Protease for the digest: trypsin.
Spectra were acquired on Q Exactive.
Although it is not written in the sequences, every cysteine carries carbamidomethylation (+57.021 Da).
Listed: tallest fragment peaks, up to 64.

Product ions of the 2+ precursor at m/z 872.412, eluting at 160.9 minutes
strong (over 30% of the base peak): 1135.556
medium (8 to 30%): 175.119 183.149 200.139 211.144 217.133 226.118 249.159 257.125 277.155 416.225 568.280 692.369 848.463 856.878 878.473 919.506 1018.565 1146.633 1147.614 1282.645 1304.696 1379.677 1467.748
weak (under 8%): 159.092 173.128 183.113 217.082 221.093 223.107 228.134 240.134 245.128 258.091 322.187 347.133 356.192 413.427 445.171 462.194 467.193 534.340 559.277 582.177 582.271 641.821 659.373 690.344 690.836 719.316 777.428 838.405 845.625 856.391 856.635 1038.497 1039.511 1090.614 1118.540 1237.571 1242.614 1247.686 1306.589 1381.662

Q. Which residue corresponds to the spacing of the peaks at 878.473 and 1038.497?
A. A residue mass of 160.031, that of cysteine (C) with carbamidomethylation, matches the observed gap of 160.024.

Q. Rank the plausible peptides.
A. YSNPFPCTGGEVIFR
Confidence: 0.99

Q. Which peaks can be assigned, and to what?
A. 1135.556 [y10] | 568.280 [y10^2] | 1379.677 [y12] | 175.119 [y1] | 878.473 [y8] | 1282.645 [y11] | 777.428 [y7] | 1118.540 [y10-NH3] | 559.277 [y10-H2O^2] | 347.133 [b3-H2O] | 462.194 [b4] | 534.340 [y4] | 1038.497 [y9] | 690.344 [y12^2] | 641.821 [y11^2] | 322.187 [y2] | 223.107 [a2] | 445.171 [b4-NH3]
Probably mixed in: YLYGTGAVAGVYLPGSR [z=2] - 277.155 [b2] | 416.225 [y4] | 692.369 [y6] | 848.463 [y8] | 919.506 [y9] | 1018.565 [y10] | 1146.633 [y12] | 1304.696 [y14]